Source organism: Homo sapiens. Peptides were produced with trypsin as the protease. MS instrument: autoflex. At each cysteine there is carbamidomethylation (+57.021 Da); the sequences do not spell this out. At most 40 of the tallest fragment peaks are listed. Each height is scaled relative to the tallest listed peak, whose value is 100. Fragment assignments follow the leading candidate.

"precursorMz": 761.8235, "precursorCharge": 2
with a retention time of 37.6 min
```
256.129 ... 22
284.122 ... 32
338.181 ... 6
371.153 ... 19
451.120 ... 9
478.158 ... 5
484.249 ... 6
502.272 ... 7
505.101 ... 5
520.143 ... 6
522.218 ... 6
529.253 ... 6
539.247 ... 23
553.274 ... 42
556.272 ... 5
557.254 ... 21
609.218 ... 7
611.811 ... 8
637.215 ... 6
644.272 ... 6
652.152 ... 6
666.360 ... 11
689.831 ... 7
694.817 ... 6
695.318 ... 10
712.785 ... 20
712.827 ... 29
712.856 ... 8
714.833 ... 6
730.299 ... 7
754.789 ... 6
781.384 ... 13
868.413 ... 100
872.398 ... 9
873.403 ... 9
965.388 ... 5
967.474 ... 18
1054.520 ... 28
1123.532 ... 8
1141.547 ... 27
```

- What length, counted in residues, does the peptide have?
  Its length is 13 residues.

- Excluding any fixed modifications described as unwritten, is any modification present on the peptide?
  Yes, namely phosphorylation on S2.

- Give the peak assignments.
  y2 +YR 338.181 | y4 +SQ 553.274 | y5 +I 666.360 | y6 +D 781.384 | y7 +S 868.413 | y8 +V 967.474 | y8++ 484.249 | y9 +S 1054.520 | y10 +S 1141.547 | y10-H2O 1123.532 | y11-H2O++ 611.811 | y12-H2O++ 695.318 | b3-H3PO4 284.122 | b4-H3PO4 371.153 | b4-H2O 451.120 | b6-H3PO4 557.254 | b6-H2O 637.215 | b9-H3PO4 872.398 | precursor-H3PO4++ 712.827 | b9-H3PO4 isotope 873.403

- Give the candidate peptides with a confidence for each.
  DS(+79.97)VSSVSDISQYR
ID confidence: strong

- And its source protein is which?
  Epidermal growth factor receptor kinase substrate 8 (EPS8, Q12929), residues 54 to 66.

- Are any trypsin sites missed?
  Zero.

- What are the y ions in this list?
  y2, y4, y5, y6, y7, y8, y9 and y10.